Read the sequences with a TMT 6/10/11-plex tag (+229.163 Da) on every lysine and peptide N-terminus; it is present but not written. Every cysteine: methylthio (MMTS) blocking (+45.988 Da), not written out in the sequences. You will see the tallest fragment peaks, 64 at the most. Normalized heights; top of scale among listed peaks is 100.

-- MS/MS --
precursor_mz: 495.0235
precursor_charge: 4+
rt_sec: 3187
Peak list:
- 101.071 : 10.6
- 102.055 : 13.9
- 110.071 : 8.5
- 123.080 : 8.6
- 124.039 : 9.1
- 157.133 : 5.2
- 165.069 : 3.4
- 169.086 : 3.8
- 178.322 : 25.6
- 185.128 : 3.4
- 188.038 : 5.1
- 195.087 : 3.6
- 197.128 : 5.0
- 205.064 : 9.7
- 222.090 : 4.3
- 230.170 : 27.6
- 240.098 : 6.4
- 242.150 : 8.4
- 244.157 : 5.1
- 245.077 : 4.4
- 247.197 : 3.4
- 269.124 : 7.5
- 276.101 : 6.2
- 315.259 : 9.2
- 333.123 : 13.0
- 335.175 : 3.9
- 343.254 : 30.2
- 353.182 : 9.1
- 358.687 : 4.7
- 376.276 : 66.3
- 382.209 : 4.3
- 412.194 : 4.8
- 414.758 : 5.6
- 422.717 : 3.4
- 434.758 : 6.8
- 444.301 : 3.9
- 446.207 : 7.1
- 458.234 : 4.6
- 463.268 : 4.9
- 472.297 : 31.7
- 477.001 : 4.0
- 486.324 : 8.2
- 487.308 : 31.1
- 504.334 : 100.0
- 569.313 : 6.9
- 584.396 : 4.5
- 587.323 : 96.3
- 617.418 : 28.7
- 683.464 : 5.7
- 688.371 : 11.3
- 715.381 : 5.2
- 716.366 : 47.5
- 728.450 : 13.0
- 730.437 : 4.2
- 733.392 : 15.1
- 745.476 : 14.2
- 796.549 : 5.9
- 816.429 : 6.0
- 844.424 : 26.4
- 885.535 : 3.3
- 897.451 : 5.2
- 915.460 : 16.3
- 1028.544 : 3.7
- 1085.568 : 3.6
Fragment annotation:
  376.276 y1 +K
  504.334 y2 +Q
  617.418 y3 +L
  745.476 y4 +Q
  343.254 b1 +I
  472.297 b2 +E
  587.323 b3 +D
  716.366 b4 +E
  844.424 b5 +Q
  915.460 b6 +A
  1028.544 b7 +L
  1085.568 b8 +G
  486.324 y2-H2O
  487.308 y2-NH3
  244.157 y2-NH3++
  728.450 y4-NH3
  885.535 y6-CH4SO
  569.313 b3-H2O
  897.451 b6-H2O
  315.259 a1
  444.301 a2
  688.371 a4
  816.429 a5
  157.133 int(AL-CO)
  185.128 int(AL)
  205.064 int(GM[+15.9949])
  242.150 int(QL)
  245.077 int(ED)
  276.101 int(M[+15.9949]Q)
  333.123 int(GM[+15.9949]Q)
  446.207 int(LGM[+15.9949]Q)
  101.071 Imm-Q
  102.055 Imm-E
  230.170 whole tag
Sequences that fit:
1) IEDEQALGM[+15.9949]QLQK	high, 99%
Modified residues: oxidation on M9; Elemental formula: C79[13C]8H147N19[15N]2O28S; Monoisotopic mass: 1976.0654 Da; Error: -0.3 ppm; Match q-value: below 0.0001

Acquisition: The biological material was derived from Mus musculus. Conditions of this sample: strain: C57BL/6J; material: quadriceps muscle; extract: TiO2 phosphopeptide enrichment (acetyl-lysine flow-through); sex: male; mixed groups: young, aged, aged + Corylin, pooled reference. Enzymatic digestion was performed using trypsin. Instrument of acquisition: Orbitrap Fusion Lumos.